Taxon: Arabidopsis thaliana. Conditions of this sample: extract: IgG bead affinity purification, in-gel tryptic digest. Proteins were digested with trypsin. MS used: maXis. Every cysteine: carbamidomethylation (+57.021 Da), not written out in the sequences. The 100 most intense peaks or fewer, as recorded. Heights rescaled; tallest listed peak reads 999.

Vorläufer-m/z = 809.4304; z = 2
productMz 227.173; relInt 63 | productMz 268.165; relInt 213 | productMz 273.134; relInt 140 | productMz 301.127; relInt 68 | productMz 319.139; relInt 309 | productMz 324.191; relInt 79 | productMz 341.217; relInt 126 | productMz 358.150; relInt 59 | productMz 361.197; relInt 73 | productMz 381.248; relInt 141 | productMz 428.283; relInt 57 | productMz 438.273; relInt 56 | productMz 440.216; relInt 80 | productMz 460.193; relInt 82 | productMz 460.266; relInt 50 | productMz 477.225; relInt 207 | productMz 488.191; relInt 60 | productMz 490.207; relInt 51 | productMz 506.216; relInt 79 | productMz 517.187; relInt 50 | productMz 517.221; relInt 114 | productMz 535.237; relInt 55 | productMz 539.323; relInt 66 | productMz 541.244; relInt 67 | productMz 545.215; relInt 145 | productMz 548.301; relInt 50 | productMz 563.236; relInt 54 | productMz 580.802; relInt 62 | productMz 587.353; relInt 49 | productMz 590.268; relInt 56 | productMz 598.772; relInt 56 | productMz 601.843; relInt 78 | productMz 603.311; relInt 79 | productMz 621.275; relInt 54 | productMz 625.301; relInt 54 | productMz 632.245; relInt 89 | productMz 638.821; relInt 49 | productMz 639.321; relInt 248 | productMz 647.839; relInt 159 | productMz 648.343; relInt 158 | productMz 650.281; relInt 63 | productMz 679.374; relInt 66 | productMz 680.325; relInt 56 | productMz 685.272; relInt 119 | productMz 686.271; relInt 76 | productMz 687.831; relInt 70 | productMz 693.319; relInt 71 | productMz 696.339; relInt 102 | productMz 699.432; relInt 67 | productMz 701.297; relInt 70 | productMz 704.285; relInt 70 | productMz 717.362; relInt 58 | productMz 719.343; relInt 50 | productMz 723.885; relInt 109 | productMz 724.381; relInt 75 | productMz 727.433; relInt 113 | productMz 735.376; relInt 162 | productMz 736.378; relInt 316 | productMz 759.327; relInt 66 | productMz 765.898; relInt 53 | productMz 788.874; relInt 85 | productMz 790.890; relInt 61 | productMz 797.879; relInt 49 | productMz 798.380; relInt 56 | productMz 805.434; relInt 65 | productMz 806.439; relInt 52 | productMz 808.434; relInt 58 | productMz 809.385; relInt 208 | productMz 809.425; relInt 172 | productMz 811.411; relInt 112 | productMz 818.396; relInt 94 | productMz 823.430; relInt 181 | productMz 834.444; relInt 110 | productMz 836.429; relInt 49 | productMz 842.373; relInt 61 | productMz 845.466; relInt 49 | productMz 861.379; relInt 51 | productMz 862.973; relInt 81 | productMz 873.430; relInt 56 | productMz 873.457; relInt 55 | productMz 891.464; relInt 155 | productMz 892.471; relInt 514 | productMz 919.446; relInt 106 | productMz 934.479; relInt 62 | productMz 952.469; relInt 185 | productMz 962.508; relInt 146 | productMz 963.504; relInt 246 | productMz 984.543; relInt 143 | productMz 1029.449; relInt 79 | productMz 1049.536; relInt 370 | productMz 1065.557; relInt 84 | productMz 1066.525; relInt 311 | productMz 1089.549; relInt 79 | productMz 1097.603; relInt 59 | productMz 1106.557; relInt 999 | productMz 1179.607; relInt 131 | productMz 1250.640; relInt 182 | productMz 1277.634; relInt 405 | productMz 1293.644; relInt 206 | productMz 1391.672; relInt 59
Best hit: LLNPDLEGSGSLFAGK (fairly confident)
PTMs: none
Molecular formula: C72H116N18O24
Mass error: +3.2 ppm
Intensity explained: 17%
Cleavages seen: 7 of 15
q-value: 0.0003
Measured neutral mass: 1616.846 Da
Order not fixed by the main ion series: G8-S9, G10-K16
Identified fragments: b2 227.173, b3-NH3 324.191, b3 341.217, b4 438.273, y13 2+ 639.321, y7 679.374, y14-NH3 2+ 687.831, y14 2+ 696.339, p 2+ 809.425, y9 823.430, b8-H2O 834.444, y10 952.469, y11 1065.557, y13 1277.634, y14 1391.672